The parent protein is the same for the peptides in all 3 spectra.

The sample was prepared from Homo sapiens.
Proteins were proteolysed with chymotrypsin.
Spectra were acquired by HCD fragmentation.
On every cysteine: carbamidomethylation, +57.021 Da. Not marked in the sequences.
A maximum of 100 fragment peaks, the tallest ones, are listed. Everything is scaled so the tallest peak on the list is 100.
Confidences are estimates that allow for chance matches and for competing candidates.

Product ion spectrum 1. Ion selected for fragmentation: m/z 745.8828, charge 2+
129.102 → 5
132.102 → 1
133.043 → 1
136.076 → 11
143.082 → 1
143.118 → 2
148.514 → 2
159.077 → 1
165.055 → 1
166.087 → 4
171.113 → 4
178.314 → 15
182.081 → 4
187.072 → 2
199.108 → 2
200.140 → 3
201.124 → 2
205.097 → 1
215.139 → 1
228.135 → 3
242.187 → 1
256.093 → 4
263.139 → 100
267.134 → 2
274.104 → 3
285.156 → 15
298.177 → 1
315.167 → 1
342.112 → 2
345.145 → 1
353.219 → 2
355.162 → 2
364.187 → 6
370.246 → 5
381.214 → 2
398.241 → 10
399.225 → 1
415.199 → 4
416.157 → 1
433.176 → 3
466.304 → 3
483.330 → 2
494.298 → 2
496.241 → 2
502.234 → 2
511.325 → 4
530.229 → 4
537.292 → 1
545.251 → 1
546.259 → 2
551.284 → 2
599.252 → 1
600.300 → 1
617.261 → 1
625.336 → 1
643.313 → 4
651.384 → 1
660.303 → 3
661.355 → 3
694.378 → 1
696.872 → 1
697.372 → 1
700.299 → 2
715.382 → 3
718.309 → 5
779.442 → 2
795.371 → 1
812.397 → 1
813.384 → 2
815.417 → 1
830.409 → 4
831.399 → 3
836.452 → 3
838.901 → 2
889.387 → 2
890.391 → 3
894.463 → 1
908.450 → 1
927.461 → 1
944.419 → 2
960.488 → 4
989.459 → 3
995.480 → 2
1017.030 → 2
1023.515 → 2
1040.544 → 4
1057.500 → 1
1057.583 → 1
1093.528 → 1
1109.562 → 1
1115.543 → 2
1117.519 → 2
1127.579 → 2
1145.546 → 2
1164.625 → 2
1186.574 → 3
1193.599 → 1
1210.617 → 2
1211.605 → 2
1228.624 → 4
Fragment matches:
* 143.118 = a2
* 166.087 = y1
* 171.113 = b2
* 199.108 = internal-TP
* 200.140 = internal-IN-28
* 201.124 = internal-LS
* 228.135 = internal-IN
* 263.139 = y2
* 285.156 = b3
* 298.177 = internal-PLS
* 364.187 = y3
* 370.246 = a4
* 381.214 = b4-17
* 398.241 = b4
* 399.225 = internal-PLST
* 433.176 = internal-LGM[Oxidation]D
* 483.330 = a5
* 494.298 = b5-17
* 511.325 = b5
* 651.384 = b7-64
* 661.355 = y6
* 697.372 = b7-18
* 715.382 = b7
* 812.397 = b8-18
* 813.384 = b8-17
* 830.409 = b8
* 927.461 = b9
* 1023.515 = b10-17
* 1040.544 = b10
* 1093.528 = y10
* 1109.562 = b11-18
* 1127.579 = b11
* 1164.625 = b12-64
* 1210.617 = b12-18
* 1211.605 = b12-17
* 1228.624 = b12
Matches:
#1 GINILGM[Oxidation]DPLSTPF, probability 99%

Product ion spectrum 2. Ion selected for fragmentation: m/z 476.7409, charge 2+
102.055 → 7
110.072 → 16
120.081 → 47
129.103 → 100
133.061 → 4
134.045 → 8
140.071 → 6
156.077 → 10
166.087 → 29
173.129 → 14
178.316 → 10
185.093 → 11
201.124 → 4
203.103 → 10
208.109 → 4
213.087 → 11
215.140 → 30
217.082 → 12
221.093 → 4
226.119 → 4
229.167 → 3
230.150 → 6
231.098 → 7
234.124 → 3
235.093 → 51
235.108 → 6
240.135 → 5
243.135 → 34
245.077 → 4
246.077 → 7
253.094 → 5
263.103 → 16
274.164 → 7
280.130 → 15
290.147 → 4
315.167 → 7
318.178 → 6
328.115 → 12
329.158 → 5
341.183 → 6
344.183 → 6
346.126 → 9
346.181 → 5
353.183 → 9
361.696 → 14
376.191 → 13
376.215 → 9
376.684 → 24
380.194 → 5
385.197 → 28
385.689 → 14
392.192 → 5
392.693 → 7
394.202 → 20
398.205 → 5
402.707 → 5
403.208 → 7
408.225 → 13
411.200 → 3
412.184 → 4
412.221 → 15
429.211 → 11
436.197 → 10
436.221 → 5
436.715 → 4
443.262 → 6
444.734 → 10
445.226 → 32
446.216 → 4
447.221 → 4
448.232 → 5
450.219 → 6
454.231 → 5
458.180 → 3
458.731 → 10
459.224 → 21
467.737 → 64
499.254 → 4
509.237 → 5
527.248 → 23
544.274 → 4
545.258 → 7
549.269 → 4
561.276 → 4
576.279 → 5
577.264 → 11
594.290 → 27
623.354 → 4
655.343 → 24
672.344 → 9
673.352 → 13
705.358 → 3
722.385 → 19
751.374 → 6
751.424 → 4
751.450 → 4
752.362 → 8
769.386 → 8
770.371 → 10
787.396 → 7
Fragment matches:
* 102.055 = a1
* 120.081 = imm(F)
* 166.087 = y1
* 203.103 = a2
* 213.087 = b2-18
* 230.150 = internal-TK
* 231.098 = b2
* 263.103 = y2-17
* 280.130 = y2
* 315.167 = internal-KGE
* 341.183 = b3-18
* 353.183 = y6-17^2
* 361.696 = y6^2
* 385.197 = b7-18^2
* 385.689 = b7-17^2
* 394.202 = b7^2
* 398.205 = b4-18
* 408.225 = y3
* 412.221 = y7^2
* 429.211 = internal-GEKN
* 443.262 = internal-KGEK
* 467.737 = prec-18^2
* 527.248 = b5-18
* 545.258 = b5
* 576.279 = y5-18
* 577.264 = y5-17
* 594.290 = y5
* 655.343 = b6-18
* 673.352 = b6
* 705.358 = y6-17
* 722.385 = y6
* 769.386 = b7-18
* 770.371 = b7-17
* 787.396 = b7
Matches:
#1 ETKGEKNF, probability 99%

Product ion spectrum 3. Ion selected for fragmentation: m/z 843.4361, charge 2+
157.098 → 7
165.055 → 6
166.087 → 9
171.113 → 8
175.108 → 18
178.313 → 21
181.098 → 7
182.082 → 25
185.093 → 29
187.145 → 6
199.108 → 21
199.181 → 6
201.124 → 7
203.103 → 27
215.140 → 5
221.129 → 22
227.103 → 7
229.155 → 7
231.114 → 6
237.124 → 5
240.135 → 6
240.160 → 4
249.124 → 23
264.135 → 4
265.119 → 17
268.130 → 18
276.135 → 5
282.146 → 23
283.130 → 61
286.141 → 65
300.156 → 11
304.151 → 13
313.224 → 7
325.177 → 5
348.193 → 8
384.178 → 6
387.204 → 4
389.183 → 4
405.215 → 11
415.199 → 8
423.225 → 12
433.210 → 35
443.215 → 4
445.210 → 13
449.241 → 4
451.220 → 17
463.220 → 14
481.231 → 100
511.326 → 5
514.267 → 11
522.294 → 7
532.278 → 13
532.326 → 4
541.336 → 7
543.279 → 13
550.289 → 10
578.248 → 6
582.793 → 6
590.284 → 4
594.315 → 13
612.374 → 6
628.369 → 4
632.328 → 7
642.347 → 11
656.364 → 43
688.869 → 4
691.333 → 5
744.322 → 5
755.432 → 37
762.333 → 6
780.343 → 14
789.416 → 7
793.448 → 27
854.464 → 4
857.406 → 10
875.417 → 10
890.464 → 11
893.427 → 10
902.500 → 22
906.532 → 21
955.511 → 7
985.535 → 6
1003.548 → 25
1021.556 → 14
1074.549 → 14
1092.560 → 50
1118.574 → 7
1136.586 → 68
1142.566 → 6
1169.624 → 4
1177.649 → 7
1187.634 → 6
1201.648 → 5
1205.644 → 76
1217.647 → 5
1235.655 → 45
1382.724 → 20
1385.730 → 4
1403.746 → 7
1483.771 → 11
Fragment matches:
* 171.113 = internal-PT-28
* 175.108 = a2
* 181.098 = internal-PT-18
* 182.082 = y1
* 185.093 = b2-18
* 199.108 = internal-PT
* 203.103 = b2
* 221.129 = internal-TF-28
* 231.114 = internal-TF-18
* 249.124 = internal-TF
* 265.119 = y2-18
* 282.146 = internal-PTT-18
* 283.130 = y2
* 286.141 = b3-18
* 300.156 = internal-PTT
* 304.151 = b3
* 313.224 = internal-IKA
* 348.193 = internal-TFV
* 384.178 = y3
* 423.225 = a4
* 433.210 = b4-18
* 443.215 = internal-VDDI
* 449.241 = internal-TTFV
* 451.220 = b4
* 463.220 = y4-18
* 481.231 = y4
* 522.294 = a5
* 532.278 = b5-18
* 550.289 = b5
* 594.315 = y5
* 762.333 = b7-18
* 780.343 = b7
* 793.448 = y7
* 875.417 = b8-18
* 893.427 = b8
* 906.532 = y8
* 1003.548 = y9-18
* 1021.556 = y9
* 1074.549 = b10-18
* 1092.560 = b10
* 1118.574 = y10-18
* 1136.586 = y10
* 1177.649 = a11
* 1187.634 = b11-18
* 1205.644 = b11
* 1217.647 = y11-18
* 1235.655 = y11
* 1382.724 = y12
* 1385.730 = b13-18
* 1403.746 = b13
* 1483.771 = y13
Matches:
#1 TTTFVDDIKALPTTY, probability 99%

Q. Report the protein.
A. Complement component C9 (C9, P02748).

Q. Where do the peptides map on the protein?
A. GINILGMDPLSTPF (159-172), ETKGEKNF (205-212), TTTFVDDIKALPTTY (316-330).

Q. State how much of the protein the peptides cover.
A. The peptides cover 37 of the 559 residues, i.e. 7%.